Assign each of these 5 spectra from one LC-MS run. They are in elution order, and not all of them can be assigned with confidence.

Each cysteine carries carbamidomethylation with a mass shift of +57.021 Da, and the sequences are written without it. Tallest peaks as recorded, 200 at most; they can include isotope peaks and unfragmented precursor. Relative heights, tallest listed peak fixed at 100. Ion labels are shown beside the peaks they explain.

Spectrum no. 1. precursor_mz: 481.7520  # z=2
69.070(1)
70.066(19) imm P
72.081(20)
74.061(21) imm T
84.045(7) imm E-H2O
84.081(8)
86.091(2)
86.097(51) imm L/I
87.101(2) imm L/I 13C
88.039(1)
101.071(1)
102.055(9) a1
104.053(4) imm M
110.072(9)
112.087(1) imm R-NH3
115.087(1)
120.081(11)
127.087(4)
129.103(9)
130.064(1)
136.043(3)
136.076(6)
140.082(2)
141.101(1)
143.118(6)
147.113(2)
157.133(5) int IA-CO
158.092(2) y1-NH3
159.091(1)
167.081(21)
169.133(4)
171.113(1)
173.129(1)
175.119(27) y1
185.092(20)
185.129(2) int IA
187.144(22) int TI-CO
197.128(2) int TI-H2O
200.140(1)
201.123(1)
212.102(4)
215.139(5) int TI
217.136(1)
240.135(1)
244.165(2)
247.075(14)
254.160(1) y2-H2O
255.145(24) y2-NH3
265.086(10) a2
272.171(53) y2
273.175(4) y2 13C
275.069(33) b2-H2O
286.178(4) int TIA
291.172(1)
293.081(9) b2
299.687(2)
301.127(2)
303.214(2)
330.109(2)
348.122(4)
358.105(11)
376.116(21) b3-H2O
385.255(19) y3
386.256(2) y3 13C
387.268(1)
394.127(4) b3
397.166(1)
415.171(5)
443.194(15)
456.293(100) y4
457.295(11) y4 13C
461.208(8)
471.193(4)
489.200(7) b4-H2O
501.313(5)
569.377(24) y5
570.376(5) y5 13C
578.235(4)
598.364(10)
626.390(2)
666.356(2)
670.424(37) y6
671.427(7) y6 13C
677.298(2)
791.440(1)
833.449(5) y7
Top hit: EM(+31.99)TIAIPR
Est. probability: 90%
Error: -0.9 ppm; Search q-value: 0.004; Neutral mass: 961.489 Da

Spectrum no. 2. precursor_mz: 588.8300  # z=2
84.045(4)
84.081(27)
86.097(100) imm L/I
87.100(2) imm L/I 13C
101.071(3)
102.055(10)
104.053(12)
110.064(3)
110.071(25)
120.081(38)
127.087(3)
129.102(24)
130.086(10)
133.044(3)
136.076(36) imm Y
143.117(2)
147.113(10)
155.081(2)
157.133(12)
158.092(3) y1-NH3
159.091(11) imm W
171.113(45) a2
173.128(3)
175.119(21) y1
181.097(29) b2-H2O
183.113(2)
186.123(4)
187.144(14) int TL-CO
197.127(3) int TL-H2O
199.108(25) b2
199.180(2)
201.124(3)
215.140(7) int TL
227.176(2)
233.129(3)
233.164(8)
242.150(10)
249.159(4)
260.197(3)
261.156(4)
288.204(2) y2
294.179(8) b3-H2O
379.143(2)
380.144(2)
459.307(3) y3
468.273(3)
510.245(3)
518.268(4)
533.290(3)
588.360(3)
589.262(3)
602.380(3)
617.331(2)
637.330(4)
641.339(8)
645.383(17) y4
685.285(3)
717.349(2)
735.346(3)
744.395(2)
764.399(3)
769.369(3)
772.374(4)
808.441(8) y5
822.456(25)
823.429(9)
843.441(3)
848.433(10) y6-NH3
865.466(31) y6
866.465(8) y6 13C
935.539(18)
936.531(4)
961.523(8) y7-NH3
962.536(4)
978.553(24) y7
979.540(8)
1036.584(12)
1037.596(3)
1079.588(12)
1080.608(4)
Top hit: PTLGYWK(+43.01)IR
Est. probability: 90%
Error: +0.3 ppm; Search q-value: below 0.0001; Neutral mass: 1175.645 Da

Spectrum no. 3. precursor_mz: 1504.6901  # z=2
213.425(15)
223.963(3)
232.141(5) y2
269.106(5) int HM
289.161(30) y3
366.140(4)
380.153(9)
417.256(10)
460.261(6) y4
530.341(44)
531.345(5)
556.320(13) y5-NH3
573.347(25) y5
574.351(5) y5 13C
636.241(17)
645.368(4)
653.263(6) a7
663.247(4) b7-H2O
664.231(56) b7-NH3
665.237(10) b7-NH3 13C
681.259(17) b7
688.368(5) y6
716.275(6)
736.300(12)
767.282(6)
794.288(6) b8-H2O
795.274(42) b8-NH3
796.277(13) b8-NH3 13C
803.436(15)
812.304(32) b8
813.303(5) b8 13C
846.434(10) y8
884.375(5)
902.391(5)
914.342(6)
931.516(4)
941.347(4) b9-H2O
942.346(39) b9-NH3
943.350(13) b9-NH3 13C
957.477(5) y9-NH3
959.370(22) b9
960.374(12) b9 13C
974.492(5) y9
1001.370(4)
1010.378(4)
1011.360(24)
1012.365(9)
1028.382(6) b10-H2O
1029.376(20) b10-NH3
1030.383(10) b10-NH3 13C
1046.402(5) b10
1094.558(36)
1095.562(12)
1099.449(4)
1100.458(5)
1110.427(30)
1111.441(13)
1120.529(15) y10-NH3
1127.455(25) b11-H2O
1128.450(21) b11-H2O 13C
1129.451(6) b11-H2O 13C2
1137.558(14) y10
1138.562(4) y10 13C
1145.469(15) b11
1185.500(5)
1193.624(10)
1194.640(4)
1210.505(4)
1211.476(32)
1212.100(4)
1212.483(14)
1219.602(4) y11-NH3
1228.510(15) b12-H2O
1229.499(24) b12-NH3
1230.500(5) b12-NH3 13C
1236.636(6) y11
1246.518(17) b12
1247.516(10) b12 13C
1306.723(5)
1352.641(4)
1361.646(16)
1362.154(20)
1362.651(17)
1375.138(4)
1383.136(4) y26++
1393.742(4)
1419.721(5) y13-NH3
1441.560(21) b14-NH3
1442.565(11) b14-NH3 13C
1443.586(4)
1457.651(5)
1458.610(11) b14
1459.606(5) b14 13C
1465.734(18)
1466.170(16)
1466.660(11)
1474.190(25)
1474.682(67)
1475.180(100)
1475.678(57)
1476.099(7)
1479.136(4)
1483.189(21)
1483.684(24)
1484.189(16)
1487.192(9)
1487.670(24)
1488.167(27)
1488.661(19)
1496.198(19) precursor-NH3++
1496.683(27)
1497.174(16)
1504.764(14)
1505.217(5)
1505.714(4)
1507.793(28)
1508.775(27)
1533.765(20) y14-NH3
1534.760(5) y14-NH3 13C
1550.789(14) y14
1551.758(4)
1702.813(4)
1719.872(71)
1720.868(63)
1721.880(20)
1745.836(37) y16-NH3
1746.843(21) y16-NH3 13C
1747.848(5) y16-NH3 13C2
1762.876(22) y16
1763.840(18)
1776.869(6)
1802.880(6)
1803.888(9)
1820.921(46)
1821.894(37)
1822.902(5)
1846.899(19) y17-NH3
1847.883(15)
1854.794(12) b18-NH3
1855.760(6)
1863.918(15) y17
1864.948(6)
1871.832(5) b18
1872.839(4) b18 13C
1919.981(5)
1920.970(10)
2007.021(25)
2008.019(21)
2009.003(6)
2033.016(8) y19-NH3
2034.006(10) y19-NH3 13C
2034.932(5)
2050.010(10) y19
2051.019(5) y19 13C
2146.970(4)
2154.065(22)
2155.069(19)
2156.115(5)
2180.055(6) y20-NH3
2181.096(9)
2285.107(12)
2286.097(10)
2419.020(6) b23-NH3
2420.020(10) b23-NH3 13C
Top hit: QDGGGEHMFSVTPDNSLVYQSADLK(+43.01)GGR
Est. probability: 80%
Neutral mass: 3007.366 Da

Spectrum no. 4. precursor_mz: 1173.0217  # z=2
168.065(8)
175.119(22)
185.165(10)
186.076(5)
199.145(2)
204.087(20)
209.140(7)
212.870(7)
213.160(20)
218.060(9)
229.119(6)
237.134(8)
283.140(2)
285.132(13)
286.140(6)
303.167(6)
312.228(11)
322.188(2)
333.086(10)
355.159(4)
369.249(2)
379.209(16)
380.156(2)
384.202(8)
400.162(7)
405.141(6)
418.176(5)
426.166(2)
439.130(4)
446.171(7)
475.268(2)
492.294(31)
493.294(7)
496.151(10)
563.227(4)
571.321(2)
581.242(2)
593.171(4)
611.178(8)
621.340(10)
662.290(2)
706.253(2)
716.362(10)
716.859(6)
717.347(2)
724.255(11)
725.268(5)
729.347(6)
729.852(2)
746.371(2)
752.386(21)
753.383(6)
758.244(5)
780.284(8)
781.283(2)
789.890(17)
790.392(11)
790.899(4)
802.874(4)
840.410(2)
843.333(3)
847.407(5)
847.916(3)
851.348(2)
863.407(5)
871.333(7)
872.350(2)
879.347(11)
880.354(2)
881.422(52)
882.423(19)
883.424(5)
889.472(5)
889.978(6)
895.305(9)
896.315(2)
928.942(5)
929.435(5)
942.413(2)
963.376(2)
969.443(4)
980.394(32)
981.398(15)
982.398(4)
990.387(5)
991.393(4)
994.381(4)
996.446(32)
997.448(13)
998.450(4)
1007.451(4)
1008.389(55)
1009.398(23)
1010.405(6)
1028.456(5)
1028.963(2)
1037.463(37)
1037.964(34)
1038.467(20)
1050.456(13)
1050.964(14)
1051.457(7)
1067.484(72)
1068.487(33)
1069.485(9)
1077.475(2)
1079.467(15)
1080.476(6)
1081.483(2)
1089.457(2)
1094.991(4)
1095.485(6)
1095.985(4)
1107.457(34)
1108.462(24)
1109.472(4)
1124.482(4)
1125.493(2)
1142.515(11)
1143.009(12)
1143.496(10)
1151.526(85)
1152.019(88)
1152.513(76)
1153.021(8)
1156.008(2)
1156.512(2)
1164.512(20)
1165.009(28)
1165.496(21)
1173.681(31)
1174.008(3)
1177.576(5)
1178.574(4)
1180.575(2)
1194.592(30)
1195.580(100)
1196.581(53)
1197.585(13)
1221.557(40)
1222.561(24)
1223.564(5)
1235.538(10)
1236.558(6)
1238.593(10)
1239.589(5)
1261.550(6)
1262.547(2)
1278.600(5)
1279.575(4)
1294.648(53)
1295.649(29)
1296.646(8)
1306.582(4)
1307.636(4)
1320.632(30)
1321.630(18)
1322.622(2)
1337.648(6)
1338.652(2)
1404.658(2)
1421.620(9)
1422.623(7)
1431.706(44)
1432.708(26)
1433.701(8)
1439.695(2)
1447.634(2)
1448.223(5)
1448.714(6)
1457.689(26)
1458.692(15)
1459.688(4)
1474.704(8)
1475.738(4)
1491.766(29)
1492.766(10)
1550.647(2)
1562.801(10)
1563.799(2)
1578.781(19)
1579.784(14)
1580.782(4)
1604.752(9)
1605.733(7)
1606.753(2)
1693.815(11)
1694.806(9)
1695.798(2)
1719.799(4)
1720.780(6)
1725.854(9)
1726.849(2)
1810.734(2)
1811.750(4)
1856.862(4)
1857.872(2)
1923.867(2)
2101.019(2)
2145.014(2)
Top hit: none found
Neutral mass: 2344.029 Da

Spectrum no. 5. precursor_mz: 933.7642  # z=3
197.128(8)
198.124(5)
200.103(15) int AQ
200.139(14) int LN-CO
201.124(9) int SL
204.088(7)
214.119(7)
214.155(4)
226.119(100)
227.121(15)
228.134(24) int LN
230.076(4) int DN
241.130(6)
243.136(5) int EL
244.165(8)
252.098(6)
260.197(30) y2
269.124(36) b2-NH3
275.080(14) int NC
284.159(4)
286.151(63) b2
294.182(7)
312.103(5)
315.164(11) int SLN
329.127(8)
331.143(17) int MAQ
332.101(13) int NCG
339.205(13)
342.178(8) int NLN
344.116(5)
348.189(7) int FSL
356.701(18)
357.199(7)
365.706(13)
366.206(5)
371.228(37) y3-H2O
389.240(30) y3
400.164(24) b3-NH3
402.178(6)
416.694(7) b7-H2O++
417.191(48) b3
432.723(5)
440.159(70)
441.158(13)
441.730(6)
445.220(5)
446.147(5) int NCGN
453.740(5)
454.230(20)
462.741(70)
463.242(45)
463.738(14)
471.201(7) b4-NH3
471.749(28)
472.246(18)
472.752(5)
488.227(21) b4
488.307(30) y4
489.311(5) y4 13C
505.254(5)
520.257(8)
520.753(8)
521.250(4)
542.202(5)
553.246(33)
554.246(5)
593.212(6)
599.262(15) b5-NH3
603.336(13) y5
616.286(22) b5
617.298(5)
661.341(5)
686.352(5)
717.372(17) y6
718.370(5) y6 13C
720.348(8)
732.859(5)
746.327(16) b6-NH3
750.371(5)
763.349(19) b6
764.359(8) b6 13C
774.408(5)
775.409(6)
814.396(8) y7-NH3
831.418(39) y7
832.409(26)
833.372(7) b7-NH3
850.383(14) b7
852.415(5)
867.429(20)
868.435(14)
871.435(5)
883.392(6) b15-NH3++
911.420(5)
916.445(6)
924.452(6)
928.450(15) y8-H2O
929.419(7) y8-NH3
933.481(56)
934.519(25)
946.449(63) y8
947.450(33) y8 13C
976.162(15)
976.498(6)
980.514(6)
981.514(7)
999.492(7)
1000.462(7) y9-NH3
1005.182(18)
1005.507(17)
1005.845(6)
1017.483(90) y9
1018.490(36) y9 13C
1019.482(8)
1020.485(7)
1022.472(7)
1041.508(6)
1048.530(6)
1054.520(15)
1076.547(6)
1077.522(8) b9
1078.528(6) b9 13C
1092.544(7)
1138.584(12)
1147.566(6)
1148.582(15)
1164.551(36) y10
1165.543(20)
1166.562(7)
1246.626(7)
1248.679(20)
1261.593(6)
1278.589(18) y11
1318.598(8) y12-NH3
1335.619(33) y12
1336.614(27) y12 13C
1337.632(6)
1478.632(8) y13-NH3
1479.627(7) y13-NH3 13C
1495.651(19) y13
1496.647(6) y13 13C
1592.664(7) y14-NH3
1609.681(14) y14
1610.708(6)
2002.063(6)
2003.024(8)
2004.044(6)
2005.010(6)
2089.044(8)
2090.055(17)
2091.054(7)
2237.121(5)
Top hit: NK(+43.01)MAQFSLNLNCGNFADNNDVELK
Est. probability: 90%
Error: -1.6 ppm; Neutral mass: 2798.271 Da

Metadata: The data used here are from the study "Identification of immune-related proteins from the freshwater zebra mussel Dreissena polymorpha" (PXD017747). The specimen is from Dreissena polymorpha. Peptides were produced with trypsin as the protease. Acquired on Q Exactive HF.